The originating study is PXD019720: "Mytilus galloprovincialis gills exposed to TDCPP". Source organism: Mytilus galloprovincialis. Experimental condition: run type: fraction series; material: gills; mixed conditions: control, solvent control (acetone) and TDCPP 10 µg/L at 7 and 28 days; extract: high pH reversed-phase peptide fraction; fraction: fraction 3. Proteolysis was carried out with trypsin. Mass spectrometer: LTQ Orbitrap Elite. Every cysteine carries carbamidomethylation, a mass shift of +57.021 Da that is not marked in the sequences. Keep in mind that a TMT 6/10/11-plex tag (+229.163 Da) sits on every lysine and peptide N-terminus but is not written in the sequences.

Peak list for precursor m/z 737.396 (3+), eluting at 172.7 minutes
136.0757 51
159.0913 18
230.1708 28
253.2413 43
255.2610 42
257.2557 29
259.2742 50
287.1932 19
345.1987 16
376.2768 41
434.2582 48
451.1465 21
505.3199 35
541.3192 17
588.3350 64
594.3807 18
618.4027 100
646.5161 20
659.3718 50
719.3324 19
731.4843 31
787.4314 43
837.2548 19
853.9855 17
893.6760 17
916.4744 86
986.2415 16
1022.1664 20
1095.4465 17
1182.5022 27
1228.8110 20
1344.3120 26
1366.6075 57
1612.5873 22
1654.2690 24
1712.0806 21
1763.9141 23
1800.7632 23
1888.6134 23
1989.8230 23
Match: GFPGAQEYDGDLLLEK
Posterior probability: 99%
Modified residues: only the fixed ones; Formula: C95[13C]8H158N20[15N]2O31; Calculated monoisotopic mass: 2209.1672 Da; Explained intensity: 53%; Backbone bonds with an ion: 11 of 15; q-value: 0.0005; From protein: glutamate dehydrogenase [NAD(P)(+)] (MGAL_10B037537, A0A8B6DR79); Organism: Mytilus galloprovincialis; Precursor neutral mass: 2209.166 Da; Residues the ladder does not order: P3-G4, Y8-D11
Fragment matches:
136.0757 51 Y immonium
159.0913 18 unassigned
230.1708 28 intact tag
253.2413 43 unassigned
255.2610 42 unassigned
257.2557 29 unassigned
259.2742 50 unassigned
287.1932 19 b1+
345.1987 16 unassigned
376.2768 41 y1+
434.2582 48 b2+
451.1465 21 int. YDGD
505.3199 35 y2+
541.3192 17 unassigned
588.3350 64 b4+
594.3807 18 unassigned
618.4027 100 y3+
646.5161 20 unassigned
659.3718 50 b5+
719.3324 19 unassigned
731.4843 31 y4+
787.4314 43 b6+
837.2548 19 unassigned
853.9855 17 unassigned
893.6760 17 unassigned
916.4744 86 b7+
986.2415 16 unassigned
1022.1664 20 unassigned
1095.4465 17 unassigned
1182.5022 27 unassigned
1228.8110 20 unassigned
1344.3120 26 unassigned
1366.6075 57 b11+
1612.5873 22 unassigned
1654.2690 24 unassigned
1712.0806 21 unassigned
1763.9141 23 unassigned
1800.7632 23 unassigned
1888.6134 23 unassigned
1989.8230 23 unassigned